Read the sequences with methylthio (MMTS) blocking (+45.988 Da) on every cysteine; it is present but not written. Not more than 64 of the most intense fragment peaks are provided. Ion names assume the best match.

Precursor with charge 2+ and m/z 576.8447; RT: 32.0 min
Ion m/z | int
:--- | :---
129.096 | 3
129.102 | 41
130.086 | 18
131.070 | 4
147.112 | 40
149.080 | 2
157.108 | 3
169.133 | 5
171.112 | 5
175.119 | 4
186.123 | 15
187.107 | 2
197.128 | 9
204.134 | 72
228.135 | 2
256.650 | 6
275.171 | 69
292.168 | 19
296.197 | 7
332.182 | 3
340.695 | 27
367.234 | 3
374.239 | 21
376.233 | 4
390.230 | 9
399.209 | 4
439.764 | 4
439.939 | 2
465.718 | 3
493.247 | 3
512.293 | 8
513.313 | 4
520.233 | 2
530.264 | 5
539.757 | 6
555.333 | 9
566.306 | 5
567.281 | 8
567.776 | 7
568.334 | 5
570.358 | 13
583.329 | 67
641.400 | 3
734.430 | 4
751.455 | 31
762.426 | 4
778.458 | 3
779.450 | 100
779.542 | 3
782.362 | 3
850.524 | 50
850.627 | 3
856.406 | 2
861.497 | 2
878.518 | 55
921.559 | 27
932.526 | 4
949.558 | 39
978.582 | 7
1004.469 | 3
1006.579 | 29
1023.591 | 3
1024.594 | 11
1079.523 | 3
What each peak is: [(147.11, "y1 +K"), (204.13, "y2 +G"), (275.17, "y3 +A"), (374.24, "y4 +V"), (570.36, "y6 +PV"), (641.40, "y7 +A"), (399.21, "b3 +RNQ"), (512.29, "b4 +L"), (583.33, "b5 +A"), (292.17, "b5²⁺"), (340.70, "b6²⁺ +P"), (779.45, "b7 +V"), (390.23, "b7²⁺"), (878.52, "b8 +V"), (439.76, "b8²⁺"), (949.56, "b9 +A"), (1006.58, "b10 +G"), (129.10, "y1-H2O"), (130.09, "y1-NH3"), (186.12, "y2-H2O"), (187.11, "y2-NH3"), (566.31, "b5-NH3"), (332.18, "b6-NH3²⁺"), (762.43, "b7-NH3"), (861.50, "b8-NH3"), (932.53, "b9-NH3"), (555.33, "a5"), (751.46, "a7"), (850.52, "a8"), (921.56, "a9"), (978.58, "a10"), (568.33, "parent-NH3²⁺"), (169.13, "internal-PV-CO"), (171.11, "internal-VA"), (197.13, "internal-PV"), (228.14, "internal-VAG"), (296.20, "internal-PVV"), (367.23, "internal-APVV")]
Ranking: {"RNQLAPVVAGK": "firm, 99%"}
Modified residues: none; Calculated monoisotopic mass: 1151.6775 Da; Mass error: -2.3 ppm; Bonds covered: 8 of 10; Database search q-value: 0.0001; Source protein: SAM domain-containing protein (MARPO_0083s0018, A0A2R6WJP4); Residues: 245-255; Species: Marchantia polymorpha; Observed mass: 1151.675 Da

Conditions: Sample source (organism): Marchantia polymorpha. The proteins were cleaved with trypsin. The fragmentation method was HCD, and the measurements were made on Orbitrap Exploris 480.